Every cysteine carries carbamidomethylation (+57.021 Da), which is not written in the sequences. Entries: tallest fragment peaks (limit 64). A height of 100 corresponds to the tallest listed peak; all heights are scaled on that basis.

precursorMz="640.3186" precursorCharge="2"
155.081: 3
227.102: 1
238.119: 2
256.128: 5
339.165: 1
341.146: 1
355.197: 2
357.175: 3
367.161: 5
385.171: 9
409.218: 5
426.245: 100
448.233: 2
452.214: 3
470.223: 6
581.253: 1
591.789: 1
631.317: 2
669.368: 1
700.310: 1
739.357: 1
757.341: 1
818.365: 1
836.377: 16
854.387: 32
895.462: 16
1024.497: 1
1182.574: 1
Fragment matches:
b2	155.081
internal EP	227.102
b3-H2O	238.119
b3	256.128
internal PEK	355.197
a4	357.175
b4-H2O	367.161
b4	385.171
y4-NH3	409.218
y4	426.245
y8²⁺	448.233
internal PEKD	470.223
y11²⁺	591.789
prec-H2O²⁺	631.317
y6	669.368
b7	739.357
b8-H2O	836.377
b8	854.387
y8	895.462
y9	1024.497
y11	1182.574
Rank 1: PGTEPEKDPGPR
Reliability: almost certain
PTMs: none
Monoisotopic mass: 1278.6204 Da
Precursor mass error: +1.7 ppm
Intensity explained: 95%
Bonds covered: 7 of 11
Observed mass: 1278.623 Da
Order not fixed by the main ion series: P5-E6, P9-R12

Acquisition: The sample material stems from Homo sapiens. How were the ions fragmented? By HCD.